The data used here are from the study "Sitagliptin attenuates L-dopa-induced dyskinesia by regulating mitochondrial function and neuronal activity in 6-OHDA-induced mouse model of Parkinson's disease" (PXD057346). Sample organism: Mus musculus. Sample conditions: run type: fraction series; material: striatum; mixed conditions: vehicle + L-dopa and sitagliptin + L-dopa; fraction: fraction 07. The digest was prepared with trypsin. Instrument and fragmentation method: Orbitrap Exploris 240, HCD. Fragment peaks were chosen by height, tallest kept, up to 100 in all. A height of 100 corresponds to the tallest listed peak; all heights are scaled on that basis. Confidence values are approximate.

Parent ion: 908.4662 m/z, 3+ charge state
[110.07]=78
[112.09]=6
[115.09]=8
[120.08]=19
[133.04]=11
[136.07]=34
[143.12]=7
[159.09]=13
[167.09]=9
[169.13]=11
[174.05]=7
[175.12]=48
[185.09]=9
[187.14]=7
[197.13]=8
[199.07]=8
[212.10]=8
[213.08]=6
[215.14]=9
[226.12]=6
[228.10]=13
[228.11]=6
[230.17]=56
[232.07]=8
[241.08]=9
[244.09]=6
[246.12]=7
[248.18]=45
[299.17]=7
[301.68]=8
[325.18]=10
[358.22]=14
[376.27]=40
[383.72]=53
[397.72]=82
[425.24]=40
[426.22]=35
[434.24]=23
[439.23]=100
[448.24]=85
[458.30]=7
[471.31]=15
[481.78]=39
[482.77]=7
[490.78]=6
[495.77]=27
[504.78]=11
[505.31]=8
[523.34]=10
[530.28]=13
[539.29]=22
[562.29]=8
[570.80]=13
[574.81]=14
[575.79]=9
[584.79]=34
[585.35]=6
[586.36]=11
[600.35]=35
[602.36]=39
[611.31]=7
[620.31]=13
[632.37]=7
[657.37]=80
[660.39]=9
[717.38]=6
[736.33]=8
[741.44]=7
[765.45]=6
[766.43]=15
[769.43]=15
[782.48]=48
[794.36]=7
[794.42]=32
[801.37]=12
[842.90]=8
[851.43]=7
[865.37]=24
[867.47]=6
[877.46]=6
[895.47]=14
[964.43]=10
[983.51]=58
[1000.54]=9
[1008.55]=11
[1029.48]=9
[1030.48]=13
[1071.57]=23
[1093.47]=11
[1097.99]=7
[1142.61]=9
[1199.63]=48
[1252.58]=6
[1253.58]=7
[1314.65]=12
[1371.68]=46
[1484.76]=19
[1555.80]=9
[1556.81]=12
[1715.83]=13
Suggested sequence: [TMT6plex]-QIEGHTIC[Carbamidomethyl]ALGDGAAW[Dioxidation]PVQGLIR (confidence 0.90)
Formula: C116[13C]4H192N33[15N]O36S | Calculated monoisotopic mass: 2722.4064 Da | Precursor mass error: -10.9 ppm | Intensity explained: 61% | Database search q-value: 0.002 | Source protein: NADH dehydrogenase [ubiquinone] flavoprotein 1, mitochondrial (Ndufv1, Q91YT0) | Measured neutral mass: 2722.377 Da
Peak assignments: [(110.07, "imm H"), (112.09, "imm R-NH3"), (133.04, "imm C(cam)"), (159.09, "imm W"), (169.13, "internal PV-CO"), (175.12, "y1"), (187.14, "internal TI-CO"), (197.13, "internal PV"), (215.14, "internal TI"), (230.17, "intact tag"), (232.07, "internal C[Carbamidomethyl]A"), (244.09, "internal DGA"), (299.17, "internal QGL"), (325.18, "internal PVQ"), (358.22, "b1"), (397.72, "b5(2+)"), (439.23, "b6-H2O(2+)"), (448.24, "b6(2+)"), (458.30, "y4"), (471.31, "b2"), (495.77, "b7-H2O(2+)"), (504.78, "b7(2+)"), (575.79, "b8-H2O(2+)"), (584.79, "b8(2+)"), (586.36, "y5"), (600.35, "b3"), (611.31, "b9-H2O(2+)"), (620.31, "b9(2+)"), (657.37, "b4"), (765.45, "y7-NH3"), (766.43, "a5"), (782.48, "y7"), (794.42, "b5"), (867.47, "a6"), (877.46, "b6-H2O"), (895.47, "b6"), (983.51, "y8-NH3"), (1000.54, "y8"), (1008.55, "b7"), (1071.57, "y9"), (1142.61, "y10"), (1199.63, "y11"), (1314.65, "y12"), (1371.68, "y13"), (1484.76, "y14"), (1555.80, "y15"), (1556.81, "y15 13C"), (1715.83, "y16")]